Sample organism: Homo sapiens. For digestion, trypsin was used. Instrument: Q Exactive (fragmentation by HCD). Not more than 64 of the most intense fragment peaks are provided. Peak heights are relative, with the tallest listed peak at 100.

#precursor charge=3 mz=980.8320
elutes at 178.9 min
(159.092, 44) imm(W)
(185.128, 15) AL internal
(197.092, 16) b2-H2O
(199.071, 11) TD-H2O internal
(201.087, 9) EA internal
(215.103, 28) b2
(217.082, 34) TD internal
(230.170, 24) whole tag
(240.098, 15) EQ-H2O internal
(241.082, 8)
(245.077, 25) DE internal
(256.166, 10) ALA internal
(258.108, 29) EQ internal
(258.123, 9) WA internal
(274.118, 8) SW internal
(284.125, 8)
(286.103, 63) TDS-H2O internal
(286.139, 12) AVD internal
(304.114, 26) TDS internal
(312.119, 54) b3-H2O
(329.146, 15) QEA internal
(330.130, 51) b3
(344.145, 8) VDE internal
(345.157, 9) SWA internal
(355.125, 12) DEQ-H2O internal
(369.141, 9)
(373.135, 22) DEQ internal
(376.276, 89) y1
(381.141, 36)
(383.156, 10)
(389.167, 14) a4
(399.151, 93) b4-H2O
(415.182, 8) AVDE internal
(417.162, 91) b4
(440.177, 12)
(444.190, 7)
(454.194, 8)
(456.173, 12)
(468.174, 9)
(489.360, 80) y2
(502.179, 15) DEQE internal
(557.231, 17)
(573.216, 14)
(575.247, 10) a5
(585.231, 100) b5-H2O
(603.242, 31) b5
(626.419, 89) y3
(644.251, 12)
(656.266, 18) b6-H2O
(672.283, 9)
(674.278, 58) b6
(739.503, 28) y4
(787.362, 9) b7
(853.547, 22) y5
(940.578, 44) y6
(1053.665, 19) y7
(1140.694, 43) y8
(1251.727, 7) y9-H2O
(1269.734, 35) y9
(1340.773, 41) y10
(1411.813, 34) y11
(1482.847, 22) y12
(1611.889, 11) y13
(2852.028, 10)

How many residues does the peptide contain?
The peptide has 25 residues.

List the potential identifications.
[Acetyl]-ATDSWALAVDEQEAAAESLSNLHLK[TMT6plex]
How sure: 0.99

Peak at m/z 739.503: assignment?
The signal at m/z 739.503 corresponds to y4, namely the last 4 residues (LHLK), charge 1+.

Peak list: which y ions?
y1, y2, y3, y4, y5, y6, y7, y8, y9, y10, y11, y12 and y13.